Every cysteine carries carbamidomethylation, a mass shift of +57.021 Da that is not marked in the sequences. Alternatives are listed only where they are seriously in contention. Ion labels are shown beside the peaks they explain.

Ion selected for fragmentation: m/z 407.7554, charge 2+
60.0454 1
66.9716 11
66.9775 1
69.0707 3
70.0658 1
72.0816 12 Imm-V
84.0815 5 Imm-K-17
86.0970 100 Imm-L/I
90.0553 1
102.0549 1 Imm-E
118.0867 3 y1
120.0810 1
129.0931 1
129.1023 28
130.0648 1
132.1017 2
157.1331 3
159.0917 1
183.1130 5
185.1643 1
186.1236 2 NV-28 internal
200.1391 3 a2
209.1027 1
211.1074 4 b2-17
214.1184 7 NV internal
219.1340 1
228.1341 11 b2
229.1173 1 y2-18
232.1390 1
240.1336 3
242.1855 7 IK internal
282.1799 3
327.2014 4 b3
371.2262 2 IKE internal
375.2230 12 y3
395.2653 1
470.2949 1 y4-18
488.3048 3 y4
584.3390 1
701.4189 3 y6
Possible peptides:
1. INVIKEV	0.95
Modified residues: none
Precursor error: +0.3 ppm
Share of listed intensity explained: 71%
Bond coverage: 5 of 6
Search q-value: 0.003
Source protein: Large ribosomal subunit protein bL12 (rplL, B8GZW2)
Location: 72-78
Measured neutral mass: 813.496 Da
Residues whose order the peaks leave open: K5-E6

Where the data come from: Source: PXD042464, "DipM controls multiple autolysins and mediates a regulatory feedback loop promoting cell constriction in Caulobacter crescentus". The sample is from Caulobacter vibrioides. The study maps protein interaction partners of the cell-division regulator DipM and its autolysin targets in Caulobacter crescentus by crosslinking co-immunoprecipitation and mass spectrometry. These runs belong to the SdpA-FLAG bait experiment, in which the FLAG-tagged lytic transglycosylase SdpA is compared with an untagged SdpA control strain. Recorded for this sample: strain: NA1000 derivative; material: cells; extract: anti-FLAG co-immunoprecipitation after formaldehyde crosslinking. The sample was digested using trypsin. The measurements used Q Exactive Plus as the mass spectrometer and HCD for fragmentation.